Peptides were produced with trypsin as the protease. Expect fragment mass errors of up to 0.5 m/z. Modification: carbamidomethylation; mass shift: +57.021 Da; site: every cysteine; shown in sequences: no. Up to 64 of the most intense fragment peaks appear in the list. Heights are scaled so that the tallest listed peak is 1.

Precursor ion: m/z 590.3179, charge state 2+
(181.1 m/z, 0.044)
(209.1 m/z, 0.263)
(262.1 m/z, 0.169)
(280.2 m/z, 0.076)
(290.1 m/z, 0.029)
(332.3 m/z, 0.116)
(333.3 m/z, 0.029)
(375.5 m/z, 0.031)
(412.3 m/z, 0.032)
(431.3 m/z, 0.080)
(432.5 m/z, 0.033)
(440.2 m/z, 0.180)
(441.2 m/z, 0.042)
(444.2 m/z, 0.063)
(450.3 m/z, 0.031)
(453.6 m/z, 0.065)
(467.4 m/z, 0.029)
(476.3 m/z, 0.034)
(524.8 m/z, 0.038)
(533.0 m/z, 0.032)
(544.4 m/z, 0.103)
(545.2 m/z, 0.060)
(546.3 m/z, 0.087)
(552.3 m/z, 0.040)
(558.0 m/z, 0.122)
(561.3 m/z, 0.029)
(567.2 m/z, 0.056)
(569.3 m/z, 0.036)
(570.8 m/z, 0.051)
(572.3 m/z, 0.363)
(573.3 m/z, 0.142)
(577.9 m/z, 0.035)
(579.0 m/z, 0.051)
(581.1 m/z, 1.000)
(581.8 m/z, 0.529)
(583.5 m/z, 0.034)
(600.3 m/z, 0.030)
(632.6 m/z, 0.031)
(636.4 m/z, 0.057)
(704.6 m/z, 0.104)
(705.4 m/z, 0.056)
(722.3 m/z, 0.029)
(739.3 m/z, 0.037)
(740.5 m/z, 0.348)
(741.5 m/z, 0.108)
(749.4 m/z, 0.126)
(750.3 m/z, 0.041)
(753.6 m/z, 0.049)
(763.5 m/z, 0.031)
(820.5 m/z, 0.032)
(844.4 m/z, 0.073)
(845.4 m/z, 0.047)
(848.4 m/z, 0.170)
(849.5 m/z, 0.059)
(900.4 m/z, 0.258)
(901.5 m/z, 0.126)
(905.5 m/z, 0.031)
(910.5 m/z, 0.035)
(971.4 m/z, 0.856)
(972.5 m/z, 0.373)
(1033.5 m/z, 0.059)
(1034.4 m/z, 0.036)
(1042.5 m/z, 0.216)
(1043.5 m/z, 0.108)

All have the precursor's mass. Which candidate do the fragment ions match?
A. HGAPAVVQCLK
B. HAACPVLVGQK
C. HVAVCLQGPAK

B, HAACPVLVGQK.

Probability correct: 99%
Ion assignments: a2 at 181.1, b2 at 209.1, b3-H2O at 262.1, b3 at 280.2, y3 at 332.3, y4 at 431.3, b4 at 440.2, b4 M+1 at 441.2, y5 at 544.4, precursor-H2O^2 at 581.1, b6 at 636.4, y7 at 740.5, y7 M+1 at 741.5, b7 at 749.4, b7 M+1 at 750.3, a8 at 820.5, b8 at 848.4, b8 M+1 at 849.5, y8 at 900.4, y8 M+1 at 901.5, b9 at 905.5, y9 at 971.4, y9 M+1 at 972.5, b10 at 1033.5, b10 M+1 at 1034.4, y10 at 1042.5, y10 M+1 at 1043.5